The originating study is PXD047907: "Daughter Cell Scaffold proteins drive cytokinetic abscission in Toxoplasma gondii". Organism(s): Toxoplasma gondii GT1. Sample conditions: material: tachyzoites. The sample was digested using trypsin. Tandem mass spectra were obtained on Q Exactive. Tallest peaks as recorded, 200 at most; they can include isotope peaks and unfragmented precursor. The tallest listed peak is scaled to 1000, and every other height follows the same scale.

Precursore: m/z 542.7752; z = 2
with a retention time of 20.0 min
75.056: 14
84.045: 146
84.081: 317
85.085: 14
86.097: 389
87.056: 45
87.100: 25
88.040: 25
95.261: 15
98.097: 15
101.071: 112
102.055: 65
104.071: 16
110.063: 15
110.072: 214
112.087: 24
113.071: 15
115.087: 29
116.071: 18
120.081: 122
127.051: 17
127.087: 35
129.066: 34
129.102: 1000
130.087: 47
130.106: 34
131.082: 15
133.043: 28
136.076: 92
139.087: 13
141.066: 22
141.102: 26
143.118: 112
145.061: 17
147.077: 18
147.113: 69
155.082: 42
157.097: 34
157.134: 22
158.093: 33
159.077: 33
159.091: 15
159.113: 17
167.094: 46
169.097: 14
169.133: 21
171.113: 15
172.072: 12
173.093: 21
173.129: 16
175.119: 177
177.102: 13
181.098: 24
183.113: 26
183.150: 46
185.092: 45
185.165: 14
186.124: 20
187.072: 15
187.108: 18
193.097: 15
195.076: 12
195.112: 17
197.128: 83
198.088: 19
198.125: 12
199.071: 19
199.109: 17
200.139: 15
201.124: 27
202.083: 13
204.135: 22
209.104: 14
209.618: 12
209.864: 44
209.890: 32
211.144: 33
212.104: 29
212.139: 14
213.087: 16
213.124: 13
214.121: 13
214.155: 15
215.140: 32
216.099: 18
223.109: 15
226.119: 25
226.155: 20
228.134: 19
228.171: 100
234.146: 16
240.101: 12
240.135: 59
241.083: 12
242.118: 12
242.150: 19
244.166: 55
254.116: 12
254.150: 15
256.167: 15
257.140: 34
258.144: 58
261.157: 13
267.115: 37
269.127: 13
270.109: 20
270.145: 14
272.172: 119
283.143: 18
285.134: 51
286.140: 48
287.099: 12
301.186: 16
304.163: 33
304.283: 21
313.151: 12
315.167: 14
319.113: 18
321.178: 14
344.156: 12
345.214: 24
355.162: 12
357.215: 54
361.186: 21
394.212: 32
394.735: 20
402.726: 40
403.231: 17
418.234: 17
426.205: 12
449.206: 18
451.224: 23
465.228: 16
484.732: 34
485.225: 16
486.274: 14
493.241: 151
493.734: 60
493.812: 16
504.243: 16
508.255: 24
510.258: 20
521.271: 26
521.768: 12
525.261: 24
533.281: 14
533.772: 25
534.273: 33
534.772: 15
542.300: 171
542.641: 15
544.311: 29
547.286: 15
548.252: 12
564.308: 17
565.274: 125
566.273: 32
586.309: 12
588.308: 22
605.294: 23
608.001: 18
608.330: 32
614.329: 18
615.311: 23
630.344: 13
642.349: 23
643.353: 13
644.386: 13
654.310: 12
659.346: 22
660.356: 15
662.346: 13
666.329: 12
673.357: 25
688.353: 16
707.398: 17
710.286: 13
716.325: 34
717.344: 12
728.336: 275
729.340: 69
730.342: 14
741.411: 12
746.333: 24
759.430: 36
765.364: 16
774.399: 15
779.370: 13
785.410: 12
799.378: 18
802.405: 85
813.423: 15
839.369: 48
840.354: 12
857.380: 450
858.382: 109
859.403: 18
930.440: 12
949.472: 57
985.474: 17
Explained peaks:
84.045	imm. E-H2O
84.081	imm. K-NH3
85.085	imm. K-NH3 iso1
102.055	imm. E
112.087	imm. R-NH3
120.081	imm. F
136.076	imm. Y
158.093	y1-NH3
175.119	y1
211.144	b2-NH3
228.171	b2
283.143	y5^2
304.163	y2
344.156	y3-NH3
357.215	b3
361.186	y3
484.732	y8-NH3^2
493.241	y8^2
508.255	y4
533.772	p-H2O^2
548.252	y5-NH3
565.274	y5
566.273	y5 iso1
728.336	y6
729.340	y6 iso1
730.342	y6 iso2
839.369	y7-H2O
840.354	y7-NH3
857.380	y7
858.382	y7 iso1
985.474	y8
Putative peptide: VKEYGFGER (confident, 99%)
Mods: none | Formula: C49H73N13O15 | Calculated mass: 1083.5349 Da | Precursor error: +0.9 ppm | Matched intensity: 31% | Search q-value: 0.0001 | Order not shown by the fragments: none